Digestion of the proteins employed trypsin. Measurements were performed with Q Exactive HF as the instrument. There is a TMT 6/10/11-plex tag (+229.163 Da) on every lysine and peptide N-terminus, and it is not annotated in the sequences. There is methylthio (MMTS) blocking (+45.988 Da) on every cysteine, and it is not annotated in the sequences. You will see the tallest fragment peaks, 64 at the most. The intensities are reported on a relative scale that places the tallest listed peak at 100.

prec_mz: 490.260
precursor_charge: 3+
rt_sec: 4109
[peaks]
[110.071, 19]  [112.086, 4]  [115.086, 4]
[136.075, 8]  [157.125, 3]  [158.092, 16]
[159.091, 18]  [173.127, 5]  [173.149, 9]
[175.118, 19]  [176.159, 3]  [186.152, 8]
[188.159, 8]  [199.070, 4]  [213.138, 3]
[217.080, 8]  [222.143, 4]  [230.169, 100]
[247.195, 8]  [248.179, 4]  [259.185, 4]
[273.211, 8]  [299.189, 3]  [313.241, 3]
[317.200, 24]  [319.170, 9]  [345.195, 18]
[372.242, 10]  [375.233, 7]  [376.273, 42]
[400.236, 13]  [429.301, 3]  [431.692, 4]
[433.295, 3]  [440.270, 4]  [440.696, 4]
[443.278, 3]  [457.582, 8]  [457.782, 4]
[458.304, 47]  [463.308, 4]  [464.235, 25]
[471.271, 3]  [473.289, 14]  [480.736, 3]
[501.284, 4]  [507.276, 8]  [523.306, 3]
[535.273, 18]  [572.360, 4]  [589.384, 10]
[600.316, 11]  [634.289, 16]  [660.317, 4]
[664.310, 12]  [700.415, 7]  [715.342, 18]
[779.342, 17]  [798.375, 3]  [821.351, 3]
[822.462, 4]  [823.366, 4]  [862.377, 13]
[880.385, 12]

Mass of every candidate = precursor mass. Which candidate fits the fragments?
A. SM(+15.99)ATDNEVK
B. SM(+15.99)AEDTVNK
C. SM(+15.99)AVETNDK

Candidate B: SM(+15.99)AEDTVNK. The counts of b and y ions that match are 4 for A, 8 for B and 4 for C.

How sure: 99%
Labelled peaks: 230.169 = cleaved tag | 317.200 = b1 | 376.273 = y1 | 400.236 = b2-CH4SO | 464.235 = b2 | 471.271 = b3-CH4SO | 473.289 = y2-NH3 | 507.276 = a3 | 535.273 = b3 | 572.360 = y3-NH3 | 589.384 = y3 | 600.316 = b4-CH4SO | 664.310 = b4 | 715.342 = b5-CH4SO | 779.342 = b5 | 862.377 = b6-H2O | 880.385 = b6